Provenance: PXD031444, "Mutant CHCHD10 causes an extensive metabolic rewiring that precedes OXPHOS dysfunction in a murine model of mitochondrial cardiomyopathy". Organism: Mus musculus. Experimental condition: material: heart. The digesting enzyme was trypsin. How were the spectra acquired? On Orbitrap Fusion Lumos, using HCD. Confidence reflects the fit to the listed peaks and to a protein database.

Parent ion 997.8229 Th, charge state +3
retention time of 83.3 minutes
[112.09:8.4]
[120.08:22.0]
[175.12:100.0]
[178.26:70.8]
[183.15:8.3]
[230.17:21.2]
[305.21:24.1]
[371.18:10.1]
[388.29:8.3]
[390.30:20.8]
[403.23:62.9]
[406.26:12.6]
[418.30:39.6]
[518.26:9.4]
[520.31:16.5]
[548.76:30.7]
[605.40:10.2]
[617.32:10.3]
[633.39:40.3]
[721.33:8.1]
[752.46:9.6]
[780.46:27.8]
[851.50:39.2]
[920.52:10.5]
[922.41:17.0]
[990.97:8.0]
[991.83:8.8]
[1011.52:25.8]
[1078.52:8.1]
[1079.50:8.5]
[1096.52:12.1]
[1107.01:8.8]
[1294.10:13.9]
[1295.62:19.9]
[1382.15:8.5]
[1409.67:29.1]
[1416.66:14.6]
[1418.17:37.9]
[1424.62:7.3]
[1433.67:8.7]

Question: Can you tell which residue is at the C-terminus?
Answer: R = arginine.

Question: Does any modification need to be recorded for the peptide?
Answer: Yes, namely a TMTpro tag on the N-terminus, carbamidomethylation on C7 and carbamidomethylation on C16.

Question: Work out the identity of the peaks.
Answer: y1 (175.12), y3 (403.23), y4 (518.26), y5 (617.32), y8 (1096.52), y8 2+ (548.76), y11 2+ (721.33), y16 2+ (990.97), b1 (406.26), b3 (520.31), b4 (633.39), b5 (780.46), b6 (851.50), b7 (1011.52), y8-H2O (1078.52), y8-NH3 (1079.50), y11-NH3 (1424.62), a4 (605.40), a5 (752.46), parent-H2O 3+ (991.83), int C[+57.0215]PL (371.18), immonium R-NH3 (112.09), immonium F (120.08), cleaved tag (305.21)

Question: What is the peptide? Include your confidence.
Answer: [+304.2071]-TGGLFAC[+57.0215]PLSLEETDC[+57.0215]YRVDIDR
Conf.: 0.99
Competing matches: -

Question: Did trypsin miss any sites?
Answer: The enzyme failed to cut after R18, giving a count of 1.

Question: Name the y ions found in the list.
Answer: y1, y3, y4, y5, y8, y11 and y16.

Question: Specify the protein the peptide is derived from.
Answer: Integrin alpha-7 (Itga7, Q61738), residues 88 to 110.

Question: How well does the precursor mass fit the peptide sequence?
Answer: Using the theoretical m/z of 997.8219, one obtains an error of +1.0 ppm.